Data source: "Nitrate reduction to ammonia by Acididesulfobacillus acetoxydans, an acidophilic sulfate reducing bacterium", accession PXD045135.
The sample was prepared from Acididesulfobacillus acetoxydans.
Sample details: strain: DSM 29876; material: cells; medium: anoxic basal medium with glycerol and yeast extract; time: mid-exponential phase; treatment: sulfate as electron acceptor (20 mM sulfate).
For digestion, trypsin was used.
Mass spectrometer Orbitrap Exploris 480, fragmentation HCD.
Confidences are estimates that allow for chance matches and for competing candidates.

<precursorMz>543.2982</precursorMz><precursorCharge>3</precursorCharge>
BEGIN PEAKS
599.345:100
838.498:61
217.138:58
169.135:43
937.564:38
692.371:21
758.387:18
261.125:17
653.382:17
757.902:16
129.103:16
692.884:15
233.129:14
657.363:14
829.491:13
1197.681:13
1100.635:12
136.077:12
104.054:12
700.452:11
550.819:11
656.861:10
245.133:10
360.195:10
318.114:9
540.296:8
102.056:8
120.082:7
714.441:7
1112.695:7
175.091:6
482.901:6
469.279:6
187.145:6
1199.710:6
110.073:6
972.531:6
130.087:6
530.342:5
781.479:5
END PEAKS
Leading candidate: IMADPYVGKLAFFR, 0.99
Chemical formula: C78H118N18O18S
Mass error: +8.3 ppm
Share of listed intensity explained: 72%
Bond coverage: 10 of 13
Source protein: Elongation factor G (fusA, A0A8S0W1Y7)
Location: 315-328
Observed mass: 1626.873 Da
Order taken from the database: A11-R14
Assignments: imm M 104.054, imm F 120.082, imm Y 136.077, a2 217.138, PY-CO internal 233.129, b2 245.133, PY internal 261.125, MAD internal 318.114, PYV internal 360.195, y8^2 469.279, y4 540.296, y9^2 550.819, y10^2 599.345, y5 653.382, y11^2 656.861, y11^2 isotope 657.363, y12^2 692.371, y13^2 757.902, y6 781.479, y7 838.498, y8 937.564, y9 1100.635, y10 1197.681